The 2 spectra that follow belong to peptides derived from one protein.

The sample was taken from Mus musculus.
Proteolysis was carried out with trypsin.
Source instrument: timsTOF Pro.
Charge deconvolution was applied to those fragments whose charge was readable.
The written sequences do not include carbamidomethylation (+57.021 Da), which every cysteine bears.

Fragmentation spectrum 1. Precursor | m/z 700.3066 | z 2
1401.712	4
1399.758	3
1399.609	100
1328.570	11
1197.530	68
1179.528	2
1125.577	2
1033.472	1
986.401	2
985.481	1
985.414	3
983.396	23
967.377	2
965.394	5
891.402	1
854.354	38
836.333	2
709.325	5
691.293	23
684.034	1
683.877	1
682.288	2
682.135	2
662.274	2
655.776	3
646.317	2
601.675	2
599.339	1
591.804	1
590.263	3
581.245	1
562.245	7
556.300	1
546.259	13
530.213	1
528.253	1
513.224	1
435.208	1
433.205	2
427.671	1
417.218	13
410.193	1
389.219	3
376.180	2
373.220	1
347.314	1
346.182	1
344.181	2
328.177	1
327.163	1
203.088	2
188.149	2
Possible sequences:
#1 AMK[+86.0368]EYEEEER	90%
Explained peaks: b2 203.09, int. K[+86.0368]E 344.18, int. MK[+86.0368] 346.18, a3 389.22, b3 417.22, y3 433.21, b4-H2O 528.25, b4 546.26, y4 562.25, y8-H2O(2+) 590.26, y5 691.29, b5 709.33, y6 854.35, y7-H2O 965.39, y7 983.40, y8-H2O 1179.53, y8 1197.53, y9 1328.57, precursor 1399.61

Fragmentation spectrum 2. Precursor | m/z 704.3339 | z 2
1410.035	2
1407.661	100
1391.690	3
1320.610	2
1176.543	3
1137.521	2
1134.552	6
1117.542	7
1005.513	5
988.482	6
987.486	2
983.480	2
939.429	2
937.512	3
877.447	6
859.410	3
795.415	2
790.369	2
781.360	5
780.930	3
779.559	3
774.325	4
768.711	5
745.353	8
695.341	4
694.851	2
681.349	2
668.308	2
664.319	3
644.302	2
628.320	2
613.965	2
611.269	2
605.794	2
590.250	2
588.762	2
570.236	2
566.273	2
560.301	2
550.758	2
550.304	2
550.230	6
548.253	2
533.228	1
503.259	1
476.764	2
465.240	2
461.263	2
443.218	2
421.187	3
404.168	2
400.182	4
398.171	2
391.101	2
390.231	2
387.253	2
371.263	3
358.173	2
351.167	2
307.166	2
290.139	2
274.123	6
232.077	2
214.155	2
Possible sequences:
#1 SWEQK[+86.0368]LEDMR	90%
Explained peaks: b2 274.12, y3-NH3 404.17, y3 421.19, y7(2+) 503.26, y4 550.23, b5 745.35, y6 877.45, b7 987.49, y7-NH3 988.48, y7 1005.51, y8-NH3 1117.54, y8 1134.55, y9 1320.61, precursor 1407.66

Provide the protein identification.
Hsp90 co-chaperone Cdc37 (Cdc37, Q61081).

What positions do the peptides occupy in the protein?
SWEQKLEDMR (98-107), AMKEYEEEER (275-284).

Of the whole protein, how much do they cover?
Covered: 20 of 379 residues = 5%.